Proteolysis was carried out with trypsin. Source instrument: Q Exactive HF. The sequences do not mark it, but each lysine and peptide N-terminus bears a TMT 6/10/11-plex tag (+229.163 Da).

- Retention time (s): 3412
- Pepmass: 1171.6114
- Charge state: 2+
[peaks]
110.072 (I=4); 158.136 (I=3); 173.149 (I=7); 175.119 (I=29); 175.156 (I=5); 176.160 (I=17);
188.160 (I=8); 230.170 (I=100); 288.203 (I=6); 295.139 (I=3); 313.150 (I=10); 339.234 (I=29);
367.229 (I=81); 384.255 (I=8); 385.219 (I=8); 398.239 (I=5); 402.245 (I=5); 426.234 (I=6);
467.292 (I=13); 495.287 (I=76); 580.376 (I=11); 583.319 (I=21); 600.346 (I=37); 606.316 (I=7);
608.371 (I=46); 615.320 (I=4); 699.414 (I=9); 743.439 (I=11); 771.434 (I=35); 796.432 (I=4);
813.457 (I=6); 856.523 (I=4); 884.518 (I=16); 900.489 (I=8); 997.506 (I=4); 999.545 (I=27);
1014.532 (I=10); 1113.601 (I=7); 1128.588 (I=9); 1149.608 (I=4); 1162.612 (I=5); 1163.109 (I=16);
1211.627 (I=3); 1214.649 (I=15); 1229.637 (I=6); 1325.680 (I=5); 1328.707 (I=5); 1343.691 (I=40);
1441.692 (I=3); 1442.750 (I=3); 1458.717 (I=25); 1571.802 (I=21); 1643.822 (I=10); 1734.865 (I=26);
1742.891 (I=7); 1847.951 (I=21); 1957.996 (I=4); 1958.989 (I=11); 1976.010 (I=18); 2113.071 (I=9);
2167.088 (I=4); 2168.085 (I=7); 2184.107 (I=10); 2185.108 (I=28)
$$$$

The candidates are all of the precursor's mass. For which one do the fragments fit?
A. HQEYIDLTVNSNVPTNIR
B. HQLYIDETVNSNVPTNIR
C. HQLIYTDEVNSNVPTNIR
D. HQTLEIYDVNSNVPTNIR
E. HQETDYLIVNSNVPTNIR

Which one? B, HQLYIDETVNSNVPTNIR. b and y ion matches: 21 for A, 28 for B, 23 for C, 19 for D and 19 for E.

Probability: 99%
Labelled peaks: {"y1": 175.12, "y2": 288.20, "y3": 402.25, "y5": 600.35, "y6": 699.41, "y7": 813.46, "y8": 900.49, "y9": 1014.53, "y10": 1113.60, "y11": 1214.65, "y12": 1343.69, "y13": 1458.72, "y14": 1571.80, "y15": 1734.87, "y16": 1847.95, "y17": 1976.01, "b1": 367.23, "b2": 495.29, "b3": 608.37, "b4": 771.43, "b5": 884.52, "b6": 999.55, "b7": 1128.59, "b8": 1229.64, "b9": 1328.71, "b10": 1442.75, "b12": 1643.82, "b13": 1742.89, "y3-NH3": 385.22, "y5-NH3": 583.32, "y7-NH3": 796.43, "y9-NH3": 997.51, "y12-H2O": 1325.68, "y13-NH3": 1441.69, "y17-H2O": 1958.00, "y17-NH3": 1958.99, "b8-H2O": 1211.63, "a1": 339.23, "a2": 467.29, "a3": 580.38, "a4": 743.44, "a5": 856.52, "p-H2O++": 1162.61, "p-NH3++": 1163.11, "internal PTN-H2O": 295.14, "internal PTN": 313.15, "internal PTNI": 426.23, "imm H": 110.07, "intact tag": 230.17}